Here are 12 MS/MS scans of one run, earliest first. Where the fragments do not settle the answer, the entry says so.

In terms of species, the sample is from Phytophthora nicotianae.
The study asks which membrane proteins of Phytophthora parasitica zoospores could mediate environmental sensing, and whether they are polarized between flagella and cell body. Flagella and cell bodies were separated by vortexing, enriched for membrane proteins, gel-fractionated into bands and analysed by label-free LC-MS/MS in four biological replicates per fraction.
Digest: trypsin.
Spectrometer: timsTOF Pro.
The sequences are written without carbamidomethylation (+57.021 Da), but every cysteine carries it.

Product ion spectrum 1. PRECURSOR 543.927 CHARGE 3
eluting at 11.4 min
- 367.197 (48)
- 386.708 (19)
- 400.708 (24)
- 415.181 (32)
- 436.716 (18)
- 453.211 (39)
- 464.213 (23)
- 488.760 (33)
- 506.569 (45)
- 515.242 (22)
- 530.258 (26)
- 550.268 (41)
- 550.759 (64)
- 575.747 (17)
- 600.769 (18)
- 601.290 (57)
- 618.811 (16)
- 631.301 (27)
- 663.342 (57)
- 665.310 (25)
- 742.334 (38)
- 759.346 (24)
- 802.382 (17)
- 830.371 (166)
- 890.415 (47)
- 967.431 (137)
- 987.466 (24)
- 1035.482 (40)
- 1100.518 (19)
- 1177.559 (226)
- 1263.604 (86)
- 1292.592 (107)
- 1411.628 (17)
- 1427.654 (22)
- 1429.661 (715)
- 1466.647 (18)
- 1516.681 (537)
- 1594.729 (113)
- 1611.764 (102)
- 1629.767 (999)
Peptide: LSHDPIHDNAYYGK (almost certain, 99%)
Mods: none
Elemental formula: C73H104N20O23
Peaks accounted for: 367.20 is y(3); 400.71 is b(7)^2+; 453.21 is b(4); 515.24 is b(9)^2+; 530.26 is y(4); 550.27 is b(5); 550.76 is b(10)^2+; 601.29 is y(5); 663.34 is b(6); 742.33 is b(13)^2+; 830.37 is y(7); 967.43 is y(8); 1100.52 is b(10); 1177.56 is y(10); 1292.59 is y(11); 1411.63 is y(12)-H2O; 1429.66 is y(12); 1466.65 is b(13)-NH3; 1516.68 is y(13); 1629.77 is parent

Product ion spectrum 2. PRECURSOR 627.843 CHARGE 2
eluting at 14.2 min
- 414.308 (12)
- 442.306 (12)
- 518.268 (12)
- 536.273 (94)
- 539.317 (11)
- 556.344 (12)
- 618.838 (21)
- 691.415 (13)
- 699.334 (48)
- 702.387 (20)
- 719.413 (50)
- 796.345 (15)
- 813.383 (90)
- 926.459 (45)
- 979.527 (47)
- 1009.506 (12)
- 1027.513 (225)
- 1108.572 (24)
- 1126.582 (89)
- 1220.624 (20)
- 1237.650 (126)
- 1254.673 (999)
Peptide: KVTINYPYEK (almost certain, 99%)
Mods: none
Elemental formula: C59H91N13O17
Organism: Phytophthora nicotianae
Peaks accounted for: 414.31 is a(4); 442.31 is b(4); 518.27 is y(4)-H2O; 536.27 is y(4); 539.32 is b(5)-NH3; 556.34 is b(5); 618.84 is parent-H2O^2+; 691.42 is a(6); 699.33 is y(5); 702.39 is b(6)-NH3; 719.41 is b(6); 796.35 is y(6)-NH3; 813.38 is y(6); 926.46 is y(7); 979.53 is b(8); 1009.51 is y(8)-H2O; 1027.51 is y(8); 1108.57 is b(9); 1126.58 is y(9); 1254.67 is parent

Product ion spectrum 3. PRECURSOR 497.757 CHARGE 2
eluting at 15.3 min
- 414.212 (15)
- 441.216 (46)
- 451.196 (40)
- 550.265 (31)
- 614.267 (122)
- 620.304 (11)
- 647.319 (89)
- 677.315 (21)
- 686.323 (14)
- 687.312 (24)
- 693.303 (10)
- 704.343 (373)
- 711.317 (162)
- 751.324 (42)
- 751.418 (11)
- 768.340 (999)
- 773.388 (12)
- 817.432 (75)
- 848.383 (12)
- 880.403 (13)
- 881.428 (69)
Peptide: LLGPYM(+15.99)ER (almost certain, 99%)
Mods: oxidation on M6
Elemental formula: C44H71N11O13S
Peaks accounted for: 441.22 is y(7)^2+; 451.20 is y(3); 550.27 is y(4)-CH4SO; 614.27 is y(4); 647.32 is y(5)-CH4SO; 693.30 is y(5)-H2O; 704.34 is y(6)-CH4SO; 711.32 is y(5); 751.32 is y(6)-NH3; 768.34 is y(6); 881.43 is y(7)

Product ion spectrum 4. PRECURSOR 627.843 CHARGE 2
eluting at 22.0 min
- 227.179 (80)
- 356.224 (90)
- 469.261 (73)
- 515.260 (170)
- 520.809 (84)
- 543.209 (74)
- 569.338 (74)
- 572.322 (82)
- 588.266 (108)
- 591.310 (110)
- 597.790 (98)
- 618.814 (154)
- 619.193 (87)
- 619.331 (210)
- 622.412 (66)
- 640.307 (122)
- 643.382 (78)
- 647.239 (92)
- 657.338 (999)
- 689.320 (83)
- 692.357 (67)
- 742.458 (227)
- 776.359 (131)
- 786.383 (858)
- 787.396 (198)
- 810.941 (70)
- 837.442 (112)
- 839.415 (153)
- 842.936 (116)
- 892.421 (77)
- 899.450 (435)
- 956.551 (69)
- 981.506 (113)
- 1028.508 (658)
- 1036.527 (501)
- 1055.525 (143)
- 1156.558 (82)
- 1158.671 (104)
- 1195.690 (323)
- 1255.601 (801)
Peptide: LLEIEPANAER (highly likely, 90%)
Mods: none
Elemental formula: C54H91N15O19
Peaks accounted for: 227.18 is b(2); 356.22 is b(3); 619.33 is parent-NH3^2+; 640.31 is y(6)-NH3; 657.34 is y(6); 786.38 is y(7); 899.45 is y(8); 1028.51 is y(9)

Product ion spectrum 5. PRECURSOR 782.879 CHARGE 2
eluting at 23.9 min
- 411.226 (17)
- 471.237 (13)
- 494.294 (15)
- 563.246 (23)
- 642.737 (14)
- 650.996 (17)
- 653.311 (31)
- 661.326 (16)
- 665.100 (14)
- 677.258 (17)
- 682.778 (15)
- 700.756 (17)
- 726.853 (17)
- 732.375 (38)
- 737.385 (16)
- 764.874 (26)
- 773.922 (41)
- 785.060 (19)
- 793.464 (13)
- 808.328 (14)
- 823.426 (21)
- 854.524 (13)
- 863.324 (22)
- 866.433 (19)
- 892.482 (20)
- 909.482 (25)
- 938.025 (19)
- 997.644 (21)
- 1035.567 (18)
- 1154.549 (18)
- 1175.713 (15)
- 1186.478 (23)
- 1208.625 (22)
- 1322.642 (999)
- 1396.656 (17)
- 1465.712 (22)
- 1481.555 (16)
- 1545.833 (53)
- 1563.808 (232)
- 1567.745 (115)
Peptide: LEPATDDAYEVVSR (about even, 60%)
Peaks accounted for: 411.23 is b(4); 653.31 is y(12)-NH3^2+; 823.43 is y(7); 1154.55 is y(10); 1322.64 is y(12)

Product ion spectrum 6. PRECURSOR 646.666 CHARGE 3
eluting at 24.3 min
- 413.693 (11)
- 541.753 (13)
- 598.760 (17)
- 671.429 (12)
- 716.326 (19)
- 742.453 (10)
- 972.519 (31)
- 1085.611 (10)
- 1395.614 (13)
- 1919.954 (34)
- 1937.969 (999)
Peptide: TDRIDDHLDDAQAIIAR (highly likely, 90%)
Mods: none
Elemental formula: C80H132N26O30
Organism: Phytophthora nicotianae
Peaks accounted for: 598.76 is b(10)^2+; 671.43 is y(6); 716.33 is b(6); 742.45 is y(7); 972.52 is y(9); 1085.61 is y(10); 1395.61 is b(12); 1937.97 is parent

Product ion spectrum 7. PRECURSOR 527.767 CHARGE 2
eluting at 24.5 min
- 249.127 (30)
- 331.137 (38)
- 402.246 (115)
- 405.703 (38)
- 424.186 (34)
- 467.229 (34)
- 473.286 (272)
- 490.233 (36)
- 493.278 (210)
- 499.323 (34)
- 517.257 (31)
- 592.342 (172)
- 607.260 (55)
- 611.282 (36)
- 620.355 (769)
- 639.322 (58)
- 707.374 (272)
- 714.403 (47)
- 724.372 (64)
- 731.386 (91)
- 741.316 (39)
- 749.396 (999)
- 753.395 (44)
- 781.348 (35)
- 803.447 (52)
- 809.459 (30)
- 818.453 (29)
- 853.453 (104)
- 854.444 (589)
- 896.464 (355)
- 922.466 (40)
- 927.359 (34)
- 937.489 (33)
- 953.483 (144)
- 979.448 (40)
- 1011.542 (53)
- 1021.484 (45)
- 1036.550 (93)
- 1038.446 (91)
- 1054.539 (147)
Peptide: TGFEFAVQR (highly likely, 90%)
Mods: none
Elemental formula: C48H71N13O14
Peaks accounted for: 402.25 is y(3); 424.19 is internal FEF; 473.29 is y(4); 620.36 is y(5); 731.39 is y(6)-H2O; 749.40 is y(6); 896.46 is y(7); 953.48 is y(8); 1054.54 is parent

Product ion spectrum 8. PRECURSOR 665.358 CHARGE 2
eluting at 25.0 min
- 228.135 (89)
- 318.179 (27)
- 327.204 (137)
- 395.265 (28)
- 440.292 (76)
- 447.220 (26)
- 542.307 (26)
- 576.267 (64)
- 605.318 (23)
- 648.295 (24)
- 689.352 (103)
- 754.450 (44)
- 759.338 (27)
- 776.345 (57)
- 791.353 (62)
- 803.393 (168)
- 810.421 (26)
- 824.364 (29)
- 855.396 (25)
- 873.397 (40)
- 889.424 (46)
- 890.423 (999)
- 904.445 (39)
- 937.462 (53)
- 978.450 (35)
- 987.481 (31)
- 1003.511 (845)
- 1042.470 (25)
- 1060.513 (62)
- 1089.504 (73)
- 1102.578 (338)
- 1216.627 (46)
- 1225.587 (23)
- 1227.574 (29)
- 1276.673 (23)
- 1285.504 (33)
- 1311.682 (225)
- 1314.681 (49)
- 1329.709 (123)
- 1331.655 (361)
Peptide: LNVISNLEEGNK (almost certain, 99%)
Mods: none
Elemental formula: C56H96N16O21
Peaks accounted for: 228.14 is b(2); 318.18 is y(3); 327.20 is b(3); 440.29 is b(4); 447.22 is y(4); 576.27 is y(5); 689.35 is y(6); 754.45 is b(7); 803.39 is y(7); 873.40 is y(8)-NH3; 890.42 is y(8); 1003.51 is y(9); 1102.58 is y(10); 1216.63 is y(11); 1329.71 is parent

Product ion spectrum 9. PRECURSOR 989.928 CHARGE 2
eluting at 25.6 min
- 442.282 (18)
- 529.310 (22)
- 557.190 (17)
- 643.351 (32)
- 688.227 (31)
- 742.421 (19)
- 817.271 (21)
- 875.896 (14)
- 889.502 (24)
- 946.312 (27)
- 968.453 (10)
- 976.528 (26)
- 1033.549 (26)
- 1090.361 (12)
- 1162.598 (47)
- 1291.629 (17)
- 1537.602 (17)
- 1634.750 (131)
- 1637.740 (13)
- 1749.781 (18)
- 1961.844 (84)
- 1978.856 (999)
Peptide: NDDPDMEEGSFVNSPAVR (almost certain, 99%)
Mods: none
Elemental formula: C81H123N23O33S
Organism: Phytophthora nicotianae
Peaks accounted for: 442.28 is y(4); 529.31 is y(5); 557.19 is b(5); 643.35 is y(6); 688.23 is b(6); 742.42 is y(7); 817.27 is b(7); 889.50 is y(8); 946.31 is b(8); 976.53 is y(9); 1033.55 is y(10); 1090.36 is b(10); 1162.60 is y(11); 1291.63 is y(12); 1537.60 is b(14); 1634.75 is y(15); 1749.78 is y(16); 1978.86 is parent

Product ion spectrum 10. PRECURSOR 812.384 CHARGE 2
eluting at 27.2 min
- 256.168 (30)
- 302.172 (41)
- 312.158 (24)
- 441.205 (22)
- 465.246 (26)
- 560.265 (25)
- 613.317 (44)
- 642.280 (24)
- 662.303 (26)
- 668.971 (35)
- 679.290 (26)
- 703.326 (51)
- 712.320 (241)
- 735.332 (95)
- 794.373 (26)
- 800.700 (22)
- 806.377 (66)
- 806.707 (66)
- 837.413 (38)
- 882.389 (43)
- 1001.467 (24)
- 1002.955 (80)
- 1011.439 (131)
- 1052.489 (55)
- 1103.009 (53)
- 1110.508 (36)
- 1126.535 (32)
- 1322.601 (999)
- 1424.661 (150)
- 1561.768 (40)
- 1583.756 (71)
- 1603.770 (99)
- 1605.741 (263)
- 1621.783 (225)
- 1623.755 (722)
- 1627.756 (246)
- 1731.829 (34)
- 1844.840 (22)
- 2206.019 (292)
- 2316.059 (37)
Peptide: SLTPDVEFSTEDAGR (highly likely, 90%)
Mods: none
Elemental formula: C68H106N18O28
Peaks accounted for: 302.17 is b(3); 312.16 is internal PDV; 613.32 is b(6); 703.33 is y(13)-H2O^2+; 712.32 is y(13)^2+; 735.33 is y(7); 882.39 is y(8); 1011.44 is y(9); 1110.51 is y(10); 1322.60 is y(12); 1623.76 is parent

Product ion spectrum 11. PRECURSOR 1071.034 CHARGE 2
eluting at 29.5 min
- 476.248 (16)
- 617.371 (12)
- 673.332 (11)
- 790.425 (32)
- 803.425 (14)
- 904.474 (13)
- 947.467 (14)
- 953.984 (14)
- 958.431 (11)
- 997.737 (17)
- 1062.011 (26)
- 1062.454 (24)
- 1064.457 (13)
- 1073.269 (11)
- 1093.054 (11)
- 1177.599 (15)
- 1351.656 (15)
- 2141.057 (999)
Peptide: YAQLNTVSSSWTDATLQQK (highly likely, 90%)
Mods: none
Elemental formula: C93H145N25O33
Peaks accounted for: 476.25 is b(4); 617.37 is y(5); 673.33 is b(6)-H2O; 790.43 is b(7); 803.43 is y(7); 904.47 is y(8); 947.47 is b(9)-NH3; 953.98 is y(17)^2+; 1062.01 is parent-H2O^2+; 1177.60 is y(10); 1351.66 is y(12); 2141.06 is parent

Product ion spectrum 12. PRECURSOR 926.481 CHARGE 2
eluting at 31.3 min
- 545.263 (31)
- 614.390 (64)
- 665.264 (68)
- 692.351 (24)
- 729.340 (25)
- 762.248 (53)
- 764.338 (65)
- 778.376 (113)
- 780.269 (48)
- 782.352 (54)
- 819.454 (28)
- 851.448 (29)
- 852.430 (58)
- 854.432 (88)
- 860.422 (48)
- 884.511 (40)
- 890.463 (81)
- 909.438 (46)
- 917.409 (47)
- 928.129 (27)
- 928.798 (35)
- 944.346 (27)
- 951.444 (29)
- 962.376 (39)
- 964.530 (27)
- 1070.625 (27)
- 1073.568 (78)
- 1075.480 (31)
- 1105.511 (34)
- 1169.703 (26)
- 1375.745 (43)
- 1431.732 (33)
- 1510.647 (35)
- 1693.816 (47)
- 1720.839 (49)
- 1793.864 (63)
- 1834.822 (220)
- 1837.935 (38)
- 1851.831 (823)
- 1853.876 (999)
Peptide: TAMESYVSVNGVPVIASK (about even, 60%)
Peaks accounted for: 614.39 is y(6); 665.26 is b(6)-H2O; 764.34 is b(7)-H2O; 782.35 is b(7); 884.51 is y(9); 1070.63 is y(11); 1169.70 is y(12)